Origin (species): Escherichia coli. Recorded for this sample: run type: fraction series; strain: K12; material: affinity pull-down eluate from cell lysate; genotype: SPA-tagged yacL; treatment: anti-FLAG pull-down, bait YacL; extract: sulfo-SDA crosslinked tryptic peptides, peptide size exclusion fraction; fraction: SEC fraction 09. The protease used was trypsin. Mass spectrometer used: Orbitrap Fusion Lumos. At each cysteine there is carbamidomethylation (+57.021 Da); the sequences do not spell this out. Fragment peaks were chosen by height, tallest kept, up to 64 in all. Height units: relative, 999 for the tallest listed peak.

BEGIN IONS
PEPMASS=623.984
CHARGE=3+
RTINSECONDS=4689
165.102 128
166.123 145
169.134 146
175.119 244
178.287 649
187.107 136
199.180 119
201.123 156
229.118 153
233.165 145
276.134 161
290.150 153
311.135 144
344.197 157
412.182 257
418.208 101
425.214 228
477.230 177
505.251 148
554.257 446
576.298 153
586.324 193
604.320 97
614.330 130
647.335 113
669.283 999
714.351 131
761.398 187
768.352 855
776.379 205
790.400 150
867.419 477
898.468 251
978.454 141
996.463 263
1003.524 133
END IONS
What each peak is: 175.119 -> y1 +R, 425.214 -> y3 +SY, 554.257 -> y4 +E, 669.283 -> y5 +D, 768.352 -> y6 +V, 867.419 -> y7 +V, 996.463 -> y8 +E, 290.150 -> b3 +AAF, 418.208 -> b4 +Q, 614.330 -> b6 +PV, 761.398 -> b7 +F, 1003.524 -> b9 +LE, 978.454 -> y8-H2O, 201.123 -> int EV-CO, 229.118 -> int EV, 276.134 -> int FQ, 344.197 -> int PVF, 586.324 -> int PVFLE
Plausible peptides:
1. AAFQPVFLEVVDESYR: 99%
Chemical formula: C87H128N20O26; Matched intensity: 61%; Cleavages seen: 11 of 15; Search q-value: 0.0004; Protein: DNA-binding transcriptional regulator BolA (bolA, P0ABE2); Position in protein: 13-28; Species: Escherichia coli; Precursor neutral mass: 1868.930 Da; Residues whose order the peaks leave open: A1-F3, P5-V6, S14-Y15